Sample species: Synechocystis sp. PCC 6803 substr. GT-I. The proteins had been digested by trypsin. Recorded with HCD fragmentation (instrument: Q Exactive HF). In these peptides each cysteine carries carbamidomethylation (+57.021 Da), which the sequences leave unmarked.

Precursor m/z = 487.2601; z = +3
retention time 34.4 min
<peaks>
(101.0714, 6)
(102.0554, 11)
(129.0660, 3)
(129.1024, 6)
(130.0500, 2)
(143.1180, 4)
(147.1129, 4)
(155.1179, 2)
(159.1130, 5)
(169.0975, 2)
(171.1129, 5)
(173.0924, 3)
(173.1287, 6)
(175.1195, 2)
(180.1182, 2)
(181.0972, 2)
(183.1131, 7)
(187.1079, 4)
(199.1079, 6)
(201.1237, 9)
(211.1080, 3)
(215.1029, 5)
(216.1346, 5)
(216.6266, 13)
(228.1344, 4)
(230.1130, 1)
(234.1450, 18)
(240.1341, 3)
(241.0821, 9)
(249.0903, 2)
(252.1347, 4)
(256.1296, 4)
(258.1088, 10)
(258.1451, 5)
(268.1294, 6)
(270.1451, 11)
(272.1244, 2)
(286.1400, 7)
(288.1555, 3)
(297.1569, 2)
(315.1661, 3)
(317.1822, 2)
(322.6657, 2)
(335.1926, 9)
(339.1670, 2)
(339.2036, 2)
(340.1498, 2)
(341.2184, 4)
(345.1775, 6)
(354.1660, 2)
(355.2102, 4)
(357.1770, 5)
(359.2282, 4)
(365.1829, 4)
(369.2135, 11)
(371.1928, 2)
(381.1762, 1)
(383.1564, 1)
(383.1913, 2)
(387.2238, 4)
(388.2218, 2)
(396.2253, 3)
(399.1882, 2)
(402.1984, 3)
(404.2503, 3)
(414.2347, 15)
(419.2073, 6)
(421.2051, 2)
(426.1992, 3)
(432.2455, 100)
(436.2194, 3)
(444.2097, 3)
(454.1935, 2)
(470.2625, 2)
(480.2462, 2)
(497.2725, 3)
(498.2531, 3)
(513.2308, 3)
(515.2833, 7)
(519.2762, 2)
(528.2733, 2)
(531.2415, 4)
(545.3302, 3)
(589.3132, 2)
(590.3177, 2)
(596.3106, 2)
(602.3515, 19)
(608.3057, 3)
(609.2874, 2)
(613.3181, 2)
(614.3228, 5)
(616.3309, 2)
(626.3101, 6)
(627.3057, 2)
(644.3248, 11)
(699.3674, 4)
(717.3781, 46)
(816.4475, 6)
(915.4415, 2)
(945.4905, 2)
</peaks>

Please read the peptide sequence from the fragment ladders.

The neutral mass is 1458.758 Da for the 3+ precursor at m/z 487.2601.

Start at 19.018 (water plus a proton) and follow the y series from the C-terminus:
y1 147.1129: +128.0951 = K
y2 234.1450: +87.0321 = S
y3 335.1926: +101.0476 = T
y4 432.2455: +97.0529 = P
y5 545.3302: +113.0847 = L/I
y6 602.3515: +57.0213 = G
y7 717.3781: +115.0266 = D
y8 816.4475: +99.0694 = V
y9 945.4905: +129.0430 = E
The gap from the last y ion to the whole peptide (MH+) is 514.28, which corresponds to unidentified residues

Reading the b ions from the N-terminus, with a proton (1.007) as the start:
b2 201.1237: +200.1164 = a gap (could be L/I + S, or T + V, in either order)
b3 288.1555: +87.0318 = S
b4 387.2238: +99.0683 = V
b5 515.2833: +128.0595 = Q
b6 644.3248: +129.0415 = E
b 915.4415: +271.1167 = a gap (could be D + R, in either order)

Combined: [gap 200.1164]SVQEVDGLPTSK. These steps give only the mass of each gap. L is written for L/I.

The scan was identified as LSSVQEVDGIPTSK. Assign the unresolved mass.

LS weighs 200.116, for the gap of 200.1164.
Peptide mass: 1458.757 Da (calculated).

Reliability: confident
Explained peaks:
| m/z | ion |
|---|---|
| 101.0714 | immonium Q |
| 102.0554 | immonium E |
| 129.1024 | y1-H2O+ |
| 143.1180 | int(GI-CO) |
| 147.1129 | y1+ |
| 159.1130 | int(SV-CO) |
| 169.0975 | int(SV-H2O) |
| 171.1129 | int(GI) |
| 173.1287 | a2+ |
| 181.0972 | int(PT-H2O) |
| 183.1131 | b2-H2O+ |
| 187.1079 | int(SV) |
| 199.1079 | int(PT) |
| 201.1237 | b2+ |
| 215.1029 | int(VD) |
| 216.1346 | y2-H2O+ |
| 216.6266 | y4++ |
| 228.1344 | int(VQ) |
| 230.1130 | int(QE-CO) |
| 234.1450 | y2+ |
| 258.1088 | int(QE) |
| 270.1451 | b3-H2O+ |
| 272.1244 | int(VDG) |
| 286.1400 | int(DGI) |
| 288.1555 | b3+ |
| 297.1569 | int(SVQ-H2O) |
| 315.1661 | int(SVQ) |
| 317.1822 | y3-H2O+ |
| 335.1926 | y3+ |
| 339.1670 | int(VQE-H2O) |
| 357.1770 | int(VQE) |
| 359.2282 | a4+ |
| 369.2135 | b4-H2O+ |
| 383.1913 | int(DGIP) |
| 387.2238 | b4+ |
| 402.1984 | int(SSVQ) |
| 414.2347 | y4-H2O+ |
| 432.2455 | y4+ |
| 444.2097 | int(SVQE) |
| 497.2725 | b5-H2O+ |
| 498.2531 | b5-NH3+ |
| 515.2833 | b5+ |
| 528.2733 | y10-H2O++ |
| 545.3302 | y5+ |
| 602.3515 | y6+ |
| 616.3309 | a6+ |
| 626.3101 | b6-H2O+ |
| 644.3248 | b6+ |
| 699.3674 | y7-H2O+ |
| 717.3781 | y7+ |
| 816.4475 | y8+ |
| 915.4415 | b9+ |
| 945.4905 | y9+ |